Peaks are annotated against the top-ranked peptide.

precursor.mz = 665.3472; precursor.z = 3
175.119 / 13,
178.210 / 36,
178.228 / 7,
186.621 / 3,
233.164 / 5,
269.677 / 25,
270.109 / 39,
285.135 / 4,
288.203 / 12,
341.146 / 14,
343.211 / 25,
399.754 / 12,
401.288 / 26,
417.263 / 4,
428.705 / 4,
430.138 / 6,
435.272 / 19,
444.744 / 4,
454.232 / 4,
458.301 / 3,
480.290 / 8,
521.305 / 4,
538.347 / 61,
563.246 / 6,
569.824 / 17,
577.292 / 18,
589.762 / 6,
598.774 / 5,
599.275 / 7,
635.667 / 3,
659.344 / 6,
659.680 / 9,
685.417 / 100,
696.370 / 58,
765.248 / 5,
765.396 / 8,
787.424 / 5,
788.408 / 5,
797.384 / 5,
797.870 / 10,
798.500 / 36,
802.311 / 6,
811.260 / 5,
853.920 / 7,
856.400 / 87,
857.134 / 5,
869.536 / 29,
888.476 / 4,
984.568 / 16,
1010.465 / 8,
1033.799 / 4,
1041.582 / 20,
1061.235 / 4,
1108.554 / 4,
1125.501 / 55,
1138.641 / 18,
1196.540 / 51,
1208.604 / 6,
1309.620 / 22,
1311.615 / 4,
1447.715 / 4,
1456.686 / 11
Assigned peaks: 175.12 [y1+]; 288.20 [y2+]; 401.29 [y3+]; 538.35 [y4+]; 269.68 [y4++]; 685.42 [y5+]; 343.21 [y5++]; 798.50 [y6+]; 399.75 [y6++]; 869.54 [y7+]; 435.27 [y7++]; 984.57 [y8+]; 1041.58 [y9+]; 1138.64 [y10+]; 569.82 [y10++]; 480.29 [b4+]; 696.37 [b6+]; 856.40 [b7+]; 428.71 [b7++]; 1010.47 [b9+]; 1125.50 [b10+]; 1196.54 [b11+]; 598.77 [b11++]; 1309.62 [b12+]; 1456.69 [b13+]; 797.38 [b14++]; 853.92 [b15++]; 589.76 [b11-H2O++]; 659.34 [precursor-H2O+++]; 659.68 [precursor-NH3+++]; 270.11 [internal-PGD]; 285.14 [internal-FH]; 341.15 [internal-PGDA]; 430.14 [internal-DC(cam)PG]; 454.23 [internal-PGDAL]; 599.28 [b11++ isotope]
Possible identities:
1) (pyro)-QLVRTDC(cam)PGDALFHLLR (99%)
Modified residues: cyclisation to pyroglutamate on the N-terminus and carbamidomethylation on C7 | Precursor error: -0.3 ppm | Intensity explained: 83% | Cleavages seen: 12 of 16 | Precursor neutral mass: 1993.020 Da | Order not fixed by the main ion series: Q1-R4, T5-D6

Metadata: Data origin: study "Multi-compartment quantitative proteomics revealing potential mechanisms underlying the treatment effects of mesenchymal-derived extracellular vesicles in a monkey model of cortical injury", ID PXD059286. Taxonomy: Macaca mulatta. The sample: material: depleted plasma; health: cortical injury of primary motor cortex; time: 14 days after injury (before second infusion). The peptides come from proteins digested with trypsin. Fragmentation by HCD; spectra measured on Orbitrap Fusion Lumos.